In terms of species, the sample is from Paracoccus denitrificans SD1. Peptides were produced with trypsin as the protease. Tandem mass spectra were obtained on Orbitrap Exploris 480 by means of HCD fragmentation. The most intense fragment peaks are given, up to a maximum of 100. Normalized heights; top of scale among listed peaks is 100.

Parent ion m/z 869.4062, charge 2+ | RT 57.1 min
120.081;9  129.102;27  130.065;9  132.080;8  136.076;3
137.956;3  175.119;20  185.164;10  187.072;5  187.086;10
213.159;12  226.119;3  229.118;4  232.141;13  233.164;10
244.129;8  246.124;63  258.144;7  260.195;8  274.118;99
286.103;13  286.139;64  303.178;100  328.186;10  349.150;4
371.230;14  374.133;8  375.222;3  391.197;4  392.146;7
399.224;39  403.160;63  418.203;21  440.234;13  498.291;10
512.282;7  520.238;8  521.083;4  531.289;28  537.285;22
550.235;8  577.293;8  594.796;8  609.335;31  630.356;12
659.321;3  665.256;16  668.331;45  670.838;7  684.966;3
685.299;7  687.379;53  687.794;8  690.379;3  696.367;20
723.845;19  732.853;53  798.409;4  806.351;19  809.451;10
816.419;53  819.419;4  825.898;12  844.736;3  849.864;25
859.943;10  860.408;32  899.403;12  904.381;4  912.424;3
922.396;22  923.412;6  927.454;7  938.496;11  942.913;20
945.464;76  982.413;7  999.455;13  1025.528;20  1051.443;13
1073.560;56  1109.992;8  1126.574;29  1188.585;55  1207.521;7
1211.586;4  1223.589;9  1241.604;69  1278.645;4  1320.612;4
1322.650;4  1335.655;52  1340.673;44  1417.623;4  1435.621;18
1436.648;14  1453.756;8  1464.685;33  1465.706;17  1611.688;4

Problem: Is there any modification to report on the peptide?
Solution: The answer is no.

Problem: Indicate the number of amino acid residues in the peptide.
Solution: 15 residues.

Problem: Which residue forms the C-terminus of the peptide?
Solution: R, that is, arginine.

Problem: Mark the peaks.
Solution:
immonium F: 120.081
y1: 175.119
internal VL-CO: 185.164
internal VL: 213.159
internal LD: 229.118
y2: 232.141
internal DK: 244.129
a2: 246.124
internal KE: 258.144
b2: 274.118
y3: 303.178
internal VLD: 328.186
internal EFD-H2O: 374.133
internal FDK: 391.197
internal EFD: 392.146
b3: 403.160
y4: 418.203
internal EFDK: 520.238
y5: 531.289
y10^2: 537.285
b4: 550.235
y11^2: 594.796
y6: 630.356
y12-H2O^2: 659.321
b5: 665.256
y12^2: 668.331
y7: 687.379
y13-H2O^2: 723.845
y13^2: 732.853
y8-H2O: 798.409
y8: 816.419
y14^2: 825.898
precursor-H2O^2: 860.408
b7-H2O: 904.381
b7: 922.396
y9-H2O: 927.454
y9: 945.464
b8: 1051.443
y10: 1073.560
y11: 1188.585
b10: 1207.521
b11: 1320.612
y12: 1335.655
b12-H2O: 1417.623
y13: 1464.685

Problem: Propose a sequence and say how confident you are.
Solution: SWEFDKEEGVLDAGR [99%]
Looks chimeric with: ADVLVDTSELSPHDLK (2+), giving b2 187.072, y2 260.195, b3 286.139, y3 375.222, b4 399.224, b5 498.291, y4 512.282, y5 609.335, y6 696.367, y7 809.451, y8 938.496, y9 1025.528, y10 1126.574, y11 1241.604, y12 1340.673, y13 1453.756